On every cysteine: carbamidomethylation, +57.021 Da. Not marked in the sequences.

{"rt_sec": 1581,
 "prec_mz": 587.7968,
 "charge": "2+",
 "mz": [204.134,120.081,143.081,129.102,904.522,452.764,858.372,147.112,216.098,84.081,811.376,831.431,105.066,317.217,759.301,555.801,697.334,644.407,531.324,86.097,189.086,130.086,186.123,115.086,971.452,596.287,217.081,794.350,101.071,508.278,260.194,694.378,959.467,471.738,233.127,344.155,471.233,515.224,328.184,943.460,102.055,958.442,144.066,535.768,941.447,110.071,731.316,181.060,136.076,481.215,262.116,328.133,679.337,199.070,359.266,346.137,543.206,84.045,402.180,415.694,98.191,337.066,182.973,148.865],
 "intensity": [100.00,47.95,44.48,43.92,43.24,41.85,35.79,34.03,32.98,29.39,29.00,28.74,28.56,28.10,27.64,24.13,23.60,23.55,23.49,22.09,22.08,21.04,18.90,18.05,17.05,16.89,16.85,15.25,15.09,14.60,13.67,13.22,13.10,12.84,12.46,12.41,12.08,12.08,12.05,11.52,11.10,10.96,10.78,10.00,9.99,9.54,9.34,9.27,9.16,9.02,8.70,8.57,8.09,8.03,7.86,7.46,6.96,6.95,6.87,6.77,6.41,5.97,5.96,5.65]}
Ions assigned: 147.112 y1+, 204.134 y2+, 317.217 y3+, 694.378 y6+, 831.431 y7+, 216.098 b2+, 344.155 b3+, 481.215 b4+, 759.301 b6+, 858.372 b7+, 971.452 b8+, 129.102 y1-H2O+, 130.086 y1-NH3+, 186.123 y2-H2O+, 471.738 y8-NH3++, 535.768 y9-NH3++, 199.070 b2-NH3+, 943.460 a8+, 515.224 int. HDYV, 84.045 imm(Q-NH3), 84.081 imm(K-NH3), 86.097 imm(L/I), 101.071 imm(Q), 110.071 imm(H), 136.076 imm(Y)
Candidate sequences:
1. SQQHDYVIGK 99%
Mods: none
Chemical formula: C51H79N15O17
Share of listed intensity explained: 47%
Bonds covered: 7 of 9
Protein match: 23S rRNA methyltransferase (BATR1942_19090, A0ABM5M3K7)
Taxon: Bacillus atrophaeus
Order taken from the database: S1-Q2, D5-Y6
Probably co-isolated: DTFNTSSSTSK, 2+, precursor 587.76. Ions: 217.081 b2+, 596.287 y6+, 697.334 y7+, 811.376 y8+, 958.442 y9+

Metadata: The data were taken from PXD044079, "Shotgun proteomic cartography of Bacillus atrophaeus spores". The specimen is from Bacillus atrophaeus ATCC 9372. Sample details: strain: ATCC 9372; material: spores; extract: SDS-PAGE single band, trypsin digest. The protease here was trypsin. For these measurements the instrument was Q Exactive HF.